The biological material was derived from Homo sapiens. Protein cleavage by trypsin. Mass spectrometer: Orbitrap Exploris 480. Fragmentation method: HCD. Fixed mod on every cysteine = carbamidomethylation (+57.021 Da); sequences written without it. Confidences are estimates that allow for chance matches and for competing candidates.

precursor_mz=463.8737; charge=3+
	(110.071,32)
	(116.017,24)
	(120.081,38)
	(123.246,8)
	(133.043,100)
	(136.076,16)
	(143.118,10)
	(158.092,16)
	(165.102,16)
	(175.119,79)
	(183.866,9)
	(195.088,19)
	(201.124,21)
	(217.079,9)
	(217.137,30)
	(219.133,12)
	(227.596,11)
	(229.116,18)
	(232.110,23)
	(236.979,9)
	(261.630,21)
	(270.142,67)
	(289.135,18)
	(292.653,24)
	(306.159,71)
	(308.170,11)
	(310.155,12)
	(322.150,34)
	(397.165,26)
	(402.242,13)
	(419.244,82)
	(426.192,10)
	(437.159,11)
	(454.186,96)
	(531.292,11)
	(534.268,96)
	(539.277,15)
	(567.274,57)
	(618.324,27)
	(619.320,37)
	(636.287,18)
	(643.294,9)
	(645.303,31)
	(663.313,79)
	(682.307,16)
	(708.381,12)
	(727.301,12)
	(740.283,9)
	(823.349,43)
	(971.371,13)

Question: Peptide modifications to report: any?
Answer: No, nothing to report.

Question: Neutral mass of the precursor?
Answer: 1388.599 Da, found by subtracting 1.00728 from the m/z and multiplying the difference by 3.

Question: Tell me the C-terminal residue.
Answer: The residue is arginine (R).

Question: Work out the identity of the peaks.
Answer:
m/z 175.12: y1
m/z 306.16: y2
m/z 419.24: y3
m/z 534.27: y4
m/z 663.31: y5
m/z 823.35: y6
m/z 397.17: b3
m/z 454.19: b4
m/z 227.60: b4²⁺
m/z 567.27: b5
m/z 727.30: b6
m/z 971.37: b8
m/z 158.09: y1-NH3
m/z 289.14: y2-NH3
m/z 645.30: y5-H2O
m/z 133.04: a1
m/z 232.11: a2
m/z 426.19: a4
m/z 539.28: a5
m/z 195.09: internal-HG
m/z 201.12: internal-DL-CO
m/z 229.12: internal-DL
m/z 308.17: internal-HGI
m/z 110.07: immonium H

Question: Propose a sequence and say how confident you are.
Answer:
1. CVHGICEDLMR, probability 0.99

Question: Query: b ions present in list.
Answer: b3, b4, b5, b6 and b8.

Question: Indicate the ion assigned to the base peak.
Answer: The ion a1 gives the peak at m/z 133.043; it corresponds to the first residue (C), charge 1+, minus CO.

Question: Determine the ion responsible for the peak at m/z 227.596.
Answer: For m/z 227.596, the assignment is b4²⁺: the first 4 residues (CVHG), charge 2+.